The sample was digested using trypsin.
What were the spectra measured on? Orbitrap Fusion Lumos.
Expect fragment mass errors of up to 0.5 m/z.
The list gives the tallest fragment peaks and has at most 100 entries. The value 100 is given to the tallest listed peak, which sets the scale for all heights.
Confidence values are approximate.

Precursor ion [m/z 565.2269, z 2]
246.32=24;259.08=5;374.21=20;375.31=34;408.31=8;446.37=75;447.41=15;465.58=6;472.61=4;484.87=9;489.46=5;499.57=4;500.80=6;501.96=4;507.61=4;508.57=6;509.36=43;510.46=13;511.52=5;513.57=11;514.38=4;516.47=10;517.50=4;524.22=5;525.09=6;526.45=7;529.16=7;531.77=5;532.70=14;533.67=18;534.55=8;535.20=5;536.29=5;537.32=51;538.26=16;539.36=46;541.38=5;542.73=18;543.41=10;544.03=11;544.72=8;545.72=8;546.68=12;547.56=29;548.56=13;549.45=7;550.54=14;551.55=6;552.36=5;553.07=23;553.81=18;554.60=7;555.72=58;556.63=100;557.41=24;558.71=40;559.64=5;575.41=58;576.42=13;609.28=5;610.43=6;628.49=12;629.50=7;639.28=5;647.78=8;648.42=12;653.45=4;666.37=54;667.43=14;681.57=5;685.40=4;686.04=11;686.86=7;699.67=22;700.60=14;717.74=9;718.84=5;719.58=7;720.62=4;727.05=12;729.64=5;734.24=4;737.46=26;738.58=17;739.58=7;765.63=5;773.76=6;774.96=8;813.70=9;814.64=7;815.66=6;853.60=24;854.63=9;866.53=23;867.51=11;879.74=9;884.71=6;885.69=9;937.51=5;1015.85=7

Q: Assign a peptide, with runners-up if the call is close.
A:
- EM[Oxidation]DYEAEAR [99%]

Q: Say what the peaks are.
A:
246.32 y2
375.31 y3
446.37 y4
575.41 y5
853.60 y7
374.21 b3-H2O
537.32 b4-H2O
666.37 b5-H2O
737.46 b6-H2O
937.51 b8-H2O
556.63 precursor-H2O 2+
447.41 y4 13C
538.26 b4-H2O 13C
576.42 y5 13C
667.43 b5-H2O 13C
854.63 y7 13C

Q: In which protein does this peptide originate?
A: ABC1 atypical kinase-like domain-containing protein (SELMODRAFT_88561, D8R9T3), residues 229 to 237 (shared; other genes: 1).

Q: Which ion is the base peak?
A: The peak at m/z 556.63 is assigned to precursor-H2O 2+, which represents the whole peptide after loss of water.

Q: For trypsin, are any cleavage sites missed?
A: Zero.

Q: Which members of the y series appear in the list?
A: y2, y3, y4, y5 and y7.